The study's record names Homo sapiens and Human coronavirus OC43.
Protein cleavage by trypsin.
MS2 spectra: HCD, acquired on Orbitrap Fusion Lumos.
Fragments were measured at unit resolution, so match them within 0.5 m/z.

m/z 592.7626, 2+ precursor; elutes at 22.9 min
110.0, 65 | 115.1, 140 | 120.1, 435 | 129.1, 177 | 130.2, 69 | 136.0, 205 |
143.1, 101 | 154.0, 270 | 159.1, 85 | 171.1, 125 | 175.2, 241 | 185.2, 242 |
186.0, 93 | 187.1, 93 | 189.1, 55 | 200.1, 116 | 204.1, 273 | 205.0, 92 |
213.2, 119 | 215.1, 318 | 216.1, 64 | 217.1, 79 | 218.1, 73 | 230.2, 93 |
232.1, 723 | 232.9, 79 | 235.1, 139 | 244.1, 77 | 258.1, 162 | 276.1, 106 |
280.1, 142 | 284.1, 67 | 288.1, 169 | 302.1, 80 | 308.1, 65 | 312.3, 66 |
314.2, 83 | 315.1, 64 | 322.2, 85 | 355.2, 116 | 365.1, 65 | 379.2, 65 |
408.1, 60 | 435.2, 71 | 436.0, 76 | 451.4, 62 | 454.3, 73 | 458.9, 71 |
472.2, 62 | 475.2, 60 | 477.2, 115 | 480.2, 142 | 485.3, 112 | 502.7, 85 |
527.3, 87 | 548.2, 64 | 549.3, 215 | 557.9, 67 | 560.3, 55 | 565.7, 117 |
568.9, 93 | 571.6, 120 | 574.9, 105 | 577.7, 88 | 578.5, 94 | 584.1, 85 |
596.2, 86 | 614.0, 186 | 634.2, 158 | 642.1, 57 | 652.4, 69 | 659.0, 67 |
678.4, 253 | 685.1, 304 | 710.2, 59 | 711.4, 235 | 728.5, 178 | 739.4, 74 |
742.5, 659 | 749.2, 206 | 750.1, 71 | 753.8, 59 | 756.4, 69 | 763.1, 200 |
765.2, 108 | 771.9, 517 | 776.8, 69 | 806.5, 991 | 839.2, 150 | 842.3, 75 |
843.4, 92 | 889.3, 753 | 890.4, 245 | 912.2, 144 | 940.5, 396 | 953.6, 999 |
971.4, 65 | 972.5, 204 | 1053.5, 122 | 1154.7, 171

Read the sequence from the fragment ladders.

The uncharged mass of the precursor at m/z 592.7626 (2+) is 1183.511 Da.

y series, C-terminal end first, starting from the mass of water plus a proton (19.018):
y1 175.2: +156.2 = R
y2 322.2: +147.0 = a mass that would fit F, or M(+15.99)
y3 435.2: +113.0 = L/I
y4 549.3: +114.1 = N
y5 678.4: +129.1 = E
y? 806.5: +128.1 = a gap (could be K/Q, or A + G, in either order)
y? 953.6: +147.1 = F
Mass difference, last y ion to MH+: 230.9 = a gap (could be A + C(+57.02), in either order)

Beginning at a proton (1.007), read the b ions from the N-terminus:
b2 232.1: +231.1 = a gap (could be A + C(+57.02), in either order)
b3 379.2: +147.1 = F

Result: <231.1>F<128.1>ENL<147.0>R, incomplete where a mass is shown. Leu and Ile weigh the same, so both are written L.

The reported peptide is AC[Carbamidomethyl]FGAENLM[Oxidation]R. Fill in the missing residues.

Gap 231.1 -> AC[Carbamidomethyl] (231.068)
Gap 128.1 -> GA (128.059)
Gap 147.0 -> M[Oxidation] (147.035)
Calculated mass 1183.511 Da; observed 1183.511 Da.

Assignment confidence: very high
Ion assignments: [(120.1, "F immonium"), (175.2, "y1"), (204.1, "a2"), (232.1, "b2"), (322.2, "y2"), (379.2, "b3"), (435.2, "y3"), (549.3, "y4"), (584.1, "parent-H2O^2"), (678.4, "y5"), (806.5, "y7"), (953.6, "y8")]